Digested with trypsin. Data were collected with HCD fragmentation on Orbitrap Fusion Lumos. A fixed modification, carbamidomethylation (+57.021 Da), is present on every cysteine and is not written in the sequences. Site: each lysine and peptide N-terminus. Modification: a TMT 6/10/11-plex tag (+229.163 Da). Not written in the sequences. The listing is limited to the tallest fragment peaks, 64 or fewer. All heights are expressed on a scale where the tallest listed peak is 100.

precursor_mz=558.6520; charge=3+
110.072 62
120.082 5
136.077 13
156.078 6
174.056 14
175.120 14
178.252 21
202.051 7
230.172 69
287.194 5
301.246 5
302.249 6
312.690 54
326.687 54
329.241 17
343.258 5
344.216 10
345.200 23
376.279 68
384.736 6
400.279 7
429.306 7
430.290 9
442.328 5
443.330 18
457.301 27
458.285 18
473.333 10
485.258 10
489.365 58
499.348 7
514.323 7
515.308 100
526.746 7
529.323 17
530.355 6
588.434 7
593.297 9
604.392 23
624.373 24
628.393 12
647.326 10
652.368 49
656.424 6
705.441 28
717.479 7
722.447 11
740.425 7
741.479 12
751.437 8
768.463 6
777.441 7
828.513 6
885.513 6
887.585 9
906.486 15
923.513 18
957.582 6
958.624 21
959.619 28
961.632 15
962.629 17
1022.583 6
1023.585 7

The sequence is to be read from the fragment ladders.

Neutral mass 1672.934 Da (precursor m/z 558.6520, 3+).

Reading the y ions from the C-terminus, with water plus a proton (19.018) as the start:
y1 376.279: +357.261 = K(+229.16)
y2 489.365: +113.086 = L/I
y3 604.392: +115.027 = D
y4 705.441: +101.049 = T
y? 923.513: +218.072 = maybe A + M(+15.99), or M + S; order not shown
y? 1022.583: +99.070 = V
From the last y ion to the intact peptide (MH+): 651.36 = a gap of unknown composition

b fragments, read from the N-terminus, starting with one proton (1.007):
b1 345.200: +344.193 = D with the terminal +229.16
b2 458.285: +113.085 = L/I
b3 515.308: +57.023 = G
b4 652.368: +137.060 = H
b5 751.437: +99.069 = V

From these steps alone: DLGHV(218.072 Da)TDLK. Leu and Ile weigh the same, so both are written L.

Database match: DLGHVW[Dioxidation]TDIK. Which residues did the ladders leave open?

The gap of 218.072 is W[Dioxidation], calculated 218.069.
Calculated mass 1672.919 Da; observed 1672.934 Da.

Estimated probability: 0.90
Identified fragments: y1 (376.279), y2 (489.365), y3 (604.392), y4 (705.441), y5 (923.513), y6 (1022.583), b1 (345.200), b2 (458.285), b3 (515.308), b4 (652.368), b4 2+ (326.687), b5 (751.437), b6 2+ (485.258), b8 2+ (593.297), y4-H2O 2+ (344.216), y5-NH3 (906.486), a2 (430.290), a4 (624.373), immonium H (110.072), whole tag (230.172), y6 isotope (1023.585)